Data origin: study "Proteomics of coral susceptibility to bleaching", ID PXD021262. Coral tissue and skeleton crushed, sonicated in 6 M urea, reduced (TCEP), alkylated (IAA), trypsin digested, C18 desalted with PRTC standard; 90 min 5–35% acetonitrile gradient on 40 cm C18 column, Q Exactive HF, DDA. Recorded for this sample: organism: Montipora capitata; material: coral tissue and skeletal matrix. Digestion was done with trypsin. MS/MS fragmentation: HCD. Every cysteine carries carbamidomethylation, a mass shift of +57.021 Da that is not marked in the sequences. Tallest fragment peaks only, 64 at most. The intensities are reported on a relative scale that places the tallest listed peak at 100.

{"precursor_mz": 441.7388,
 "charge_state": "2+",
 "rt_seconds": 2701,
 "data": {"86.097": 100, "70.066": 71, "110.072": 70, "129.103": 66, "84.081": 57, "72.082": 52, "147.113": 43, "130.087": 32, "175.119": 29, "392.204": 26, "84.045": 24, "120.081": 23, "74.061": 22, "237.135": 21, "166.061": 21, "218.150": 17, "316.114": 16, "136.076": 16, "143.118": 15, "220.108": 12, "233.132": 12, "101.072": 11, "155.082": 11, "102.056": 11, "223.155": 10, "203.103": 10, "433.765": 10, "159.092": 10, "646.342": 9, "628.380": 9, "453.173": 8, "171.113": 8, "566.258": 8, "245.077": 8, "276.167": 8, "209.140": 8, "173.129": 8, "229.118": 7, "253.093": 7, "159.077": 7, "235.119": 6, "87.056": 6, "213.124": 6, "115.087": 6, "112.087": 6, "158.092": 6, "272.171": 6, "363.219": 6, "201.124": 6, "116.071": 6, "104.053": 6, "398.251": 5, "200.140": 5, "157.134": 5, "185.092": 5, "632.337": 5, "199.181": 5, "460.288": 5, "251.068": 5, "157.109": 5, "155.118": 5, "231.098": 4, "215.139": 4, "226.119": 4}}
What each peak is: 147.113 -> y1 +K | 218.150 -> y2 +A | 646.342 -> y6 | 392.204 -> y7^2+ +H | 237.135 -> b2 +VH | 129.103 -> y1-H2O | 130.087 -> y1-NH3 | 200.140 -> y2-H2O | 201.124 -> y2-NH3 | 209.140 -> a2 | 316.114 -> int(DEA) | 453.173 -> int(HDEA) | 72.082 -> imm(V) | 84.045 -> imm(E-H2O) | 84.081 -> imm(K-NH3) | 86.097 -> imm(L/I) | 102.056 -> imm(E) | 110.072 -> imm(H)
Hits:
1) VHDEALAK	probable
Elemental formula: C38H63N11O13 | Calculated mass: 881.4607 Da | Error: +2.7 ppm | Cleavages seen: 4 of 7 | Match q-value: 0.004 | Cleavage: one end was not made by the enzyme